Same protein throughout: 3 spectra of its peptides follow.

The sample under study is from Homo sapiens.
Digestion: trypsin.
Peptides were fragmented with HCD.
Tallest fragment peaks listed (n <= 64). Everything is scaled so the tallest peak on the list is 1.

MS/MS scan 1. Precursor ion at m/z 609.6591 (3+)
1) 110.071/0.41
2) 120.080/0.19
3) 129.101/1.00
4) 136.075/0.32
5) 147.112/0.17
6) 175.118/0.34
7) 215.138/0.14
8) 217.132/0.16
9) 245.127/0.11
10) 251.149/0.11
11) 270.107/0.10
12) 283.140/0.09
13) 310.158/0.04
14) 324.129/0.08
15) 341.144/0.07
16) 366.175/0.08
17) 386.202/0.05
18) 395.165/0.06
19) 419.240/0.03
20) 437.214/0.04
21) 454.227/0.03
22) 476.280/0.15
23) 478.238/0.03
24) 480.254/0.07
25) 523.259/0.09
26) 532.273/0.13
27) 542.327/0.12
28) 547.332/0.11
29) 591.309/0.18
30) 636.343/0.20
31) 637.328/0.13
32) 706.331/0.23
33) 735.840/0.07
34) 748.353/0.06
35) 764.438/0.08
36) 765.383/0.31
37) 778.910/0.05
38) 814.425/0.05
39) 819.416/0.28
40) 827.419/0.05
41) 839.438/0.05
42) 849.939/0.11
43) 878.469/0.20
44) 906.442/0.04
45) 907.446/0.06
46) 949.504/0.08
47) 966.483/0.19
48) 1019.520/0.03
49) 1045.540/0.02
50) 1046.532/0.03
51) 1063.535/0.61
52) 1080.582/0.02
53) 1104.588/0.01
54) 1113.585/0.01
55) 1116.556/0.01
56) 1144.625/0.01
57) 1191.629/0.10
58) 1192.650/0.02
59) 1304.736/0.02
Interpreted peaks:
- 175.118: y1
- 476.280: y4
- 591.309: y5
- 706.331: y6
- 819.416: y7
- 966.483: y8
- 1063.535: y9
- 532.273: y9^2
- 1191.629: y10
- 778.910: y13^2
- 814.425: y14^2
- 849.939: y15^2
- 386.202: b4
- 523.259: b5
- 636.343: b6
- 764.438: b7
- 215.138: internal-TL
- 217.132: internal-PF-CO
- 245.127: internal-PF
- 251.149: internal-HL
- 324.129: internal-ADH
- 366.175: internal-DHL
- 395.165: internal-AADH
- 437.214: internal-ADHL
- 110.071: H immonium
- 120.080: F immonium
Candidate peptides:
#1 KAADHLKPFLDDSTLR (prob. 99%)

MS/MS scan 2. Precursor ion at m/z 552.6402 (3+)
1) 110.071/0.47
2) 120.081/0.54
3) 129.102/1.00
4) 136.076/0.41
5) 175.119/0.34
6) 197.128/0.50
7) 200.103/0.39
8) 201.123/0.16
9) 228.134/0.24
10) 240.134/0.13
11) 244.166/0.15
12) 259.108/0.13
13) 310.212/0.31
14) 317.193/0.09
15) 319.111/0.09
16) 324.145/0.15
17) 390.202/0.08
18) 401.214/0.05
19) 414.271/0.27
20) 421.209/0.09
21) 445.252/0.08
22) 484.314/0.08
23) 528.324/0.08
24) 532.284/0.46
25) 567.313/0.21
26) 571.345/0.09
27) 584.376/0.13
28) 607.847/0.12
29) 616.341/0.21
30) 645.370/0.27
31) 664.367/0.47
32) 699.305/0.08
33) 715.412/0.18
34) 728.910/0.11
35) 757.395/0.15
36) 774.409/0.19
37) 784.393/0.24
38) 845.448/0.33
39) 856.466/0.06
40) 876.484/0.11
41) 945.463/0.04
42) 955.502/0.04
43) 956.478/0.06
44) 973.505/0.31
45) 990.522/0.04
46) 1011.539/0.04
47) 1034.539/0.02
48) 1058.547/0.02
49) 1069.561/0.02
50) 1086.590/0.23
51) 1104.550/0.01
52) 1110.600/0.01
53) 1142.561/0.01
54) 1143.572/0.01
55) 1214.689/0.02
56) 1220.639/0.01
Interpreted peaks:
- 175.119: y1
- 317.193: y3
- 445.252: y4
- 532.284: y5
- 645.370: y6
- 774.409: y7
- 845.448: y8
- 973.505: y9
- 1086.590: y10
- 1214.689: y11
- 607.847: y11^2
- 728.910: y13^2
- 200.103: b2
- 1011.539: b9
- 955.502: y9-H2O
- 956.478: y9-NH3
- 1069.561: y10-NH3
- 484.314: internal-LEKL
Candidate peptides:
#1 AQLEKLQAEISQAAR (prob. 99%)

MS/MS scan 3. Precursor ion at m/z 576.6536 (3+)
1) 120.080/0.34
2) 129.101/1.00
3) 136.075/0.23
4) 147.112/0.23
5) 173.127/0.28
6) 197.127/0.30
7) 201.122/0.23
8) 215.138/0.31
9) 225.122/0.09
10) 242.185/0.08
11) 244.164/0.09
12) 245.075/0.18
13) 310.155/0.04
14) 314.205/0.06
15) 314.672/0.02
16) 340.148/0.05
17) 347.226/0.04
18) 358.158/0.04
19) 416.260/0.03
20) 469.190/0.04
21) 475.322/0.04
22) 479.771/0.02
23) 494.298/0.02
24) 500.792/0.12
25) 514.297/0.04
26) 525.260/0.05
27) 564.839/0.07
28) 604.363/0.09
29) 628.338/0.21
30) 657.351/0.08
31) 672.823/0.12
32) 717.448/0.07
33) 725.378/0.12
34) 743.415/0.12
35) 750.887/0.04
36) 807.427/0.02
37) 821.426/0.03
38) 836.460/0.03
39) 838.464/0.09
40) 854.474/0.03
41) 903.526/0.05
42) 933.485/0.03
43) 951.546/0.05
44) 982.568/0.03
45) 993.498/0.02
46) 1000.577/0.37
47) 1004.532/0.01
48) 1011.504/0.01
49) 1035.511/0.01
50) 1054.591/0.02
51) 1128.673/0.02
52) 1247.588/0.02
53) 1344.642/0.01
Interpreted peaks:
- 147.112: y1
- 347.226: y3
- 475.322: y4
- 604.363: y5
- 717.448: y6
- 903.526: y7
- 1000.577: y8
- 500.792: y8^2
- 1128.673: y9
- 564.839: y9^2
- 743.415: y12^2
- 358.158: b3
- 1011.504: b8
- 129.101: y1-H2O
- 982.568: y8-H2O
- 225.122: b2-H2O
- 340.148: b3-H2O
- 469.190: b4-H2O
- 807.427: b7-H2O
- 993.498: b8-H2O
- 215.138: a2
Candidate peptides:
#1 ELDELKPWIEKTVK (prob. 99%)

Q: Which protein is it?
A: U4/U6 small nuclear ribonucleoprotein Prp3 (PRPF3, O43395).

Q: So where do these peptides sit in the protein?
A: ELDELKPWIEKTVK (7-20), KAADHLKPFLDDSTLR (46-61), AQLEKLQAEISQAAR (346-360).

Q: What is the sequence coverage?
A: Covered: 45 of 683 residues = 7%.